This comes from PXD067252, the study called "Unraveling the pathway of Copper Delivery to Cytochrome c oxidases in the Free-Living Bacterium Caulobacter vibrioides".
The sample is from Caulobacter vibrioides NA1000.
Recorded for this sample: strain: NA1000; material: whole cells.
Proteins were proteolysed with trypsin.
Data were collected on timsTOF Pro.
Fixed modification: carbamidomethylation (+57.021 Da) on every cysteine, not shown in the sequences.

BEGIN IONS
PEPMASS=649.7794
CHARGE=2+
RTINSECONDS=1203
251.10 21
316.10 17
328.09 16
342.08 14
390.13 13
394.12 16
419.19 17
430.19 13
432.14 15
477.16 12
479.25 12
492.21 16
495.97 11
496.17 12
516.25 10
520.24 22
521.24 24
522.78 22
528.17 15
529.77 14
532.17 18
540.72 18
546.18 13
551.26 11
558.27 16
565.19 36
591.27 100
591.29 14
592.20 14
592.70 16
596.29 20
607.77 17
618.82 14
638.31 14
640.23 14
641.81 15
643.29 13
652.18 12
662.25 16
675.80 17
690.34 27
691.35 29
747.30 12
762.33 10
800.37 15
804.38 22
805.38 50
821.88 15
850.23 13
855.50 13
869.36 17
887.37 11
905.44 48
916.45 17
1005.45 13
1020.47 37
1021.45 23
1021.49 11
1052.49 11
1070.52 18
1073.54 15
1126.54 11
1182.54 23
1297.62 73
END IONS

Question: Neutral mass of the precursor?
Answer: The calculation (m/z − 1.00728) × 2 returns 1297.544 Da.

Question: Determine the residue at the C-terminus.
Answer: Arginine (R)

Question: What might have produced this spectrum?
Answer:
#1 DYDTNVATQ[Deamidated]DR (prob. 95%)

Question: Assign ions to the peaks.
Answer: 591.27 (y5), 905.44 (y8), 1020.47 (y9), 690.34 (y6), 520.24 (y4), 804.38 (y7), 251.10 (a2), 419.19 (y3), 394.12 (b3), 430.19 (int(DTNV)), 477.16 (b4-18)